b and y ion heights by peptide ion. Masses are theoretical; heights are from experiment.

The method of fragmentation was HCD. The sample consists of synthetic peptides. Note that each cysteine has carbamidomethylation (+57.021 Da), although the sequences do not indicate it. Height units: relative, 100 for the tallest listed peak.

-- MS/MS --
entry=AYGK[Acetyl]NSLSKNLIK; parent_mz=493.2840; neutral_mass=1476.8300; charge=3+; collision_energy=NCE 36
peak  m/e  norm. int.  assignment
1  147.113  100  y1
2  235.108  28  b2
3  244.166  5  y4^2+
4  260.197  44  y2
5  373.281  12  y3
6  451.787  7  y8^2+
7  487.324  34  y4
8  508.809  20  y9^2+
9  593.861  23  y10^2+
10  615.419  29  y5
11  622.372  100  y11^2+
12  702.451  73  y6
13  703.904  8  y12^2+
14  815.535  40  y7
15  902.567  53  y8
16  1016.610  95  y9

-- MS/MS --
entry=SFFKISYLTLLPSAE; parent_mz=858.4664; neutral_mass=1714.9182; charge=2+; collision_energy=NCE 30
peak  m/e  norm. int.  assignment
1  148.060  5  y1
2  219.098  8  y2
3  235.108  2  b2
4  306.130  7  y3
5  382.176  2  b3
6  403.182  100  y4
7  510.271  2  b4
8  516.266  12  y5
9  544.295  3  b9^2+
10  623.355  7  b5
11  710.387  3  b6
12  873.451  3  b7
13  986.535  5  b8
14  1087.582  7  b9
15  1200.666  10  b10
16  1313.750  11  b11

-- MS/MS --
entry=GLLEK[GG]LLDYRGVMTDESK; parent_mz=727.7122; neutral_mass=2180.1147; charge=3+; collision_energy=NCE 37
peak  m/e  norm. int.  assignment
1  147.113  33  y1
2  171.113  35  b2
3  234.145  65  y2
4  284.197  15  b3
5  363.187  24  y3
6  413.239  10  b4
7  478.214  14  y4
8  579.262  15  y5
9  593.282  100  y10^2+
10  650.796  19  y11^2+
11  707.338  29  y12^2+
12  710.303  14  y6
13  763.880  44  y13^2+
14  866.392  12  y8
15  884.949  29  y14^2+
16  949.470  29  y15^2+
17  1006.012  18  y16^2+
18  1185.557  26  y10
19  1300.584  10  y11
20  1413.668  12  y12
21  1526.752  7  y13

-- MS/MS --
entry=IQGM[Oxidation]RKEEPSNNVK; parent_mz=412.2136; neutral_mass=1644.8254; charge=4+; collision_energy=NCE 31
peak  m/e  norm. int.  assignment
1  147.113  97  y1
2  242.150  39  b2
3  246.181  42  y2
4  301.658  3  b5^2+
5  329.680  89  y6^2+
6  360.224  39  y3
7  362.518  8  b9^3+
8  449.894  3  y11^3+
9  467.558  6  b12^3+
10  468.902  83  y12^3+
11  474.267  81  y4
12  494.748  42  b8^2+
13  500.581  42  b13^3+
14  511.588  94  y13^3+
15  522.770  3  y9^2+
16  561.299  69  y5
17  586.790  17  b10^2+
18  643.812  17  b11^2+
19  658.352  100  y6
20  700.833  6  b12^2+
21  702.849  8  y12^2+
22  787.394  8  y7

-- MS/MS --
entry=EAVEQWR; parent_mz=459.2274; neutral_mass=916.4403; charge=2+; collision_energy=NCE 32
peak  m/e  norm. int.  assignment
1  175.119  23  y1
2  201.087  17  b2
3  300.155  2  b3
4  359.188  3  y5^2+
5  361.198  33  y2
6  489.257  54  y3
7  618.299  100  y4
8  717.368  43  y5
9  788.405  7  y6

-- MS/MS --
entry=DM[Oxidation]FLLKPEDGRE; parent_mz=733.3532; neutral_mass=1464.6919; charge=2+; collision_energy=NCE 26
peak  m/e  norm. int.  assignment
1  148.060  2  y1
2  263.070  23  b2
3  361.183  39  y3
4  410.138  42  b3
5  415.704  3  y7^2+
6  431.231  2  b7^2+
7  476.210  7  y4
8  523.222  36  b4
9  528.788  7  y9^2+
10  602.322  18  y10^2+
11  605.253  2  y5
12  636.306  15  b5
13  659.827  5  b11^2+
14  675.840  32  y11^2+
15  702.305  100  y6
16  830.400  40  y7
17  943.484  34  y8
18  990.496  2  b8
19  1056.568  9  y9
20  1105.523  12  b9
21  1203.637  5  y10

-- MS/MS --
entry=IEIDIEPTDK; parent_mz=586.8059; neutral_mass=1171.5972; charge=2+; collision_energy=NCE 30
peak  m/e  norm. int.  assignment
1  147.113  7  y1
2  243.134  100  b2
3  262.140  3  y2
4  356.218  3  b3
5  363.187  2  y3
6  460.240  54  y4
7  465.743  5  y8^2+
8  471.245  10  b4
9  589.283  15  y5
10  702.367  23  y6
11  817.394  47  y7
12  930.478  74  y8
13  1059.520  17  y9

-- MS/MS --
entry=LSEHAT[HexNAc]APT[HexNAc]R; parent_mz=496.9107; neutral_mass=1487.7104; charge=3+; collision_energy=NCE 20
peak  m/e  norm. int.  assignment
1  175.119  2  y1
2  288.653  5  y3^2+
3  467.225  23  b4
4  479.246  16  y2
5  538.262  40  b5
6  576.299  100  y3
7  647.336  23  y4
8  688.320  3  y9^2+
9  913.426  2  b7

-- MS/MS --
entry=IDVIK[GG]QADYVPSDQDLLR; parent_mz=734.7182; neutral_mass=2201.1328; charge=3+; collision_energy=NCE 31
peak  m/e  norm. int.  assignment
1  175.119  4  y1
2  229.118  11  b2
3  288.203  1  y2
4  328.187  15  b3
5  401.287  5  y3
6  441.271  4  b4
7  472.246  57  y8^2+
8  499.269  2  b8^2+
9  516.314  3  y4
10  521.780  2  y9^2+
11  580.801  2  b9^2+
12  644.373  9  y5
13  683.409  4  b5
14  759.400  7  y6
15  811.467  2  b6
16  846.432  16  y7
17  881.442  1  y14^2+
18  882.504  2  b7
19  943.484  100  y8
20  997.531  6  b8
21  1042.553  3  y9
22  1160.595  7  b9
23  1205.616  1  y10
24  1259.663  3  b10
25  1320.643  1  y11